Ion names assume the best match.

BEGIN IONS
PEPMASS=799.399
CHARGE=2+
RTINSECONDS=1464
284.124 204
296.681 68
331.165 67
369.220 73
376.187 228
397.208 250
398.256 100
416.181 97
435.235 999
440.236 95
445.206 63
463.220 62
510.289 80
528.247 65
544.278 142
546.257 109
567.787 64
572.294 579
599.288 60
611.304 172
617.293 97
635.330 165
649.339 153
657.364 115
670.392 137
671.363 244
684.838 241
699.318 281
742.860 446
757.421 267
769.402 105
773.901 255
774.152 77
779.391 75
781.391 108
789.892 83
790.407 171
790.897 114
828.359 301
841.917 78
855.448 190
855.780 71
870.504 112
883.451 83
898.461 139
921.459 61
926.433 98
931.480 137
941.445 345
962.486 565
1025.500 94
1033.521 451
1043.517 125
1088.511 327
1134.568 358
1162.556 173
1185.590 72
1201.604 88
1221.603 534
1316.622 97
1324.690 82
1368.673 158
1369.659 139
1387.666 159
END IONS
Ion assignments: 742.860 y13 2+; 941.445 y8; 1088.511 y9; 828.359 y7; 699.318 y6; 397.208 b4; 284.124 internal PAD; 1387.666 y12; 544.278 internal PADLF; 1369.659 y12-H2O; 657.364 b6; 1316.622 y11; 440.236 y3; 1201.604 y10; 510.289 b5
Candidates, best first:
1) IPADLFLEGSDQHR [high, 99%]
PTMs: none; Formula: C70H108N20O23; Calculated mass: 1596.7896 Da; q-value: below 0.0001; Protein: Isoleucine--tRNA ligase (ileS, A0AAE6FV03); Residues: 592-605; Organism: Myxococcus xanthus; Order not shown by the fragments: G9-D11, Q12-R14
Further peaks fit a co-eluting peptide: DLFSTAYQVHPYR/2 at m/z 798.89, with 376.187 b3; 435.235 y3; 463.220 b4; 572.294 y4; 671.363 y5; 962.486 y7; 1025.500 b9; 1033.521 y8; 1134.568 y9; 1162.556 b10; 1221.603 y10; 1368.673 y11

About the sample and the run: Origin (species): Myxococcus xanthus. The study asks how the diguanylate cyclase DmxA is recruited to the cell division site in Myxococcus xanthus and how its cytokinesis-timed c-di-GMP burst yields phenotypically similar daughter cells. Proximity labelling with miniTurbo-tagged baits (DmxA, FtsK) versus an sfGFP-miniTurbo control was used in cephalexin-treated cells to find divisome partners. Sample details: material: cells; treatment: biotin 100 µM and cephalexin 35 µg/ml; time: 4 h; medium: 1% CTT liquid medium; extract: streptavidin enrichment of biotinylated proteins, on-bead tryptic digest. The digestion used trypsin. Fragmentation was carried out by HCD, with Orbitrap Exploris 480 as the instrument.